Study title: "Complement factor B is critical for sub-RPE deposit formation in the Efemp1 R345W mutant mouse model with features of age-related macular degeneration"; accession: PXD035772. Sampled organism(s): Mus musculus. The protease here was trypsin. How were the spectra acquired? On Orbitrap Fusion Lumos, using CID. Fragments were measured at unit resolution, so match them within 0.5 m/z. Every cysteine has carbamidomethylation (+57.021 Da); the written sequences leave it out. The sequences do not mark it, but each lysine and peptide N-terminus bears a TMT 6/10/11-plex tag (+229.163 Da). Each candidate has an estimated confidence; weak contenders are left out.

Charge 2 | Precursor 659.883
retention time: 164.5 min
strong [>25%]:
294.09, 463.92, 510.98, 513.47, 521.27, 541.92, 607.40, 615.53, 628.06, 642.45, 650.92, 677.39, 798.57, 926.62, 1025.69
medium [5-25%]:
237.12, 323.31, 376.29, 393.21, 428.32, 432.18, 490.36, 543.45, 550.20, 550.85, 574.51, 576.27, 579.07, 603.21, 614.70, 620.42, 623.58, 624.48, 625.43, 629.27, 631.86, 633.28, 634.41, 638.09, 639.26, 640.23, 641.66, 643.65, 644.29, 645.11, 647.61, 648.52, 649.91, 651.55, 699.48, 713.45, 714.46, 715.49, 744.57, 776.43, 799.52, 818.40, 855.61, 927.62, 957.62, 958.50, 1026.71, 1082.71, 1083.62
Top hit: ITVVGVGAVGM(+15.99)A
Estimated confidence: very high
PTMs: oxidation on M11 | Formula: C55[13C]4H104N13[15N]O17S | Theoretical neutral mass: 1317.7529 Da | Matched intensity: 44% | From protein: L-lactate dehydrogenase A chain (Ldha, P06151) | Residues whose order the peaks leave open: I1-V3, M11-A12
Fragment ions:
1025.69,b9
798.57,b6
926.62,b8
521.27,y6
642.45,b4
650.92,prec-18^2
294.09,y3
677.39,y8
393.21,y4
1026.71,b9 13C
1082.71,b10
543.45,b3
799.52,b6 13C
776.43,y9
855.61,b7
237.12,y2
927.62,b8 13C
1083.62,b10 13C
699.48,b5
620.42,y7